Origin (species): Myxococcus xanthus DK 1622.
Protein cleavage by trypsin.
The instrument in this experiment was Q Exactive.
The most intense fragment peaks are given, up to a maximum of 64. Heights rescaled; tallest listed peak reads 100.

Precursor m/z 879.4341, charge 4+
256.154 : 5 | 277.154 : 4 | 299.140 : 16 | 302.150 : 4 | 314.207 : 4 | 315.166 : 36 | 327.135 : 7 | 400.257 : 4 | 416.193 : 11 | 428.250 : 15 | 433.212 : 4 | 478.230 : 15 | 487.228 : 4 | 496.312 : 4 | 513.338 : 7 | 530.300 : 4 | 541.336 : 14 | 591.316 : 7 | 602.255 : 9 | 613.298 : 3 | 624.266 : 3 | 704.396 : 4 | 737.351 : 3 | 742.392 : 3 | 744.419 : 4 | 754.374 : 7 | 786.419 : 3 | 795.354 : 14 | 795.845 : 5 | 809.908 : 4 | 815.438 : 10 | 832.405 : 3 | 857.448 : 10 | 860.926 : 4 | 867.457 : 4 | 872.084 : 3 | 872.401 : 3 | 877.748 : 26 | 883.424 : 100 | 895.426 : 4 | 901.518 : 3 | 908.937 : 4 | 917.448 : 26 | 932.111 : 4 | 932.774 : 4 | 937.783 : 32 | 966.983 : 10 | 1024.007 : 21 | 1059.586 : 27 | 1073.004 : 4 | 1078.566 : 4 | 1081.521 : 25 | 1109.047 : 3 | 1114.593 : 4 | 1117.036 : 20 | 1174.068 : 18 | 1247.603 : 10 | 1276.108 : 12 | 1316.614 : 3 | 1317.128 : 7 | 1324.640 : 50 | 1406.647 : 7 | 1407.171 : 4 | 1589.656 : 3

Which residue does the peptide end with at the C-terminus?
The residue is arginine (R).

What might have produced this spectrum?
IISNIYYPGFNADNVNTQC(cam)RDSATGQVVNKR (99%)

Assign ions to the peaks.
ion	m/z
int IY	277.154
int YY-CO	299.140
int PGF	302.150
b3	314.207
int ISN	315.166
int YY	327.135
a4	400.257
int PGFN	416.193
b4	428.250
int SNIY	478.230
int PGFNA	487.228
a5	513.338
y10(2+)	530.300
b5	541.336
int PGFNAD	602.255
b6	704.396
y13-NH3(2+)	737.351
y14(2+)	809.908
b7	867.457
y24(3+)	883.424
y8	901.518
y16-NH3(2+)	908.937
y16(2+)	917.448
y25(3+)	937.783
y17(2+)	966.983
y18(2+)	1024.007
y10	1059.586
y19-NH3(2+)	1073.004
y19(2+)	1081.521
y20(2+)	1117.036
y21(2+)	1174.068
y22(2+)	1247.603
y23(2+)	1276.108
y24(2+)	1324.640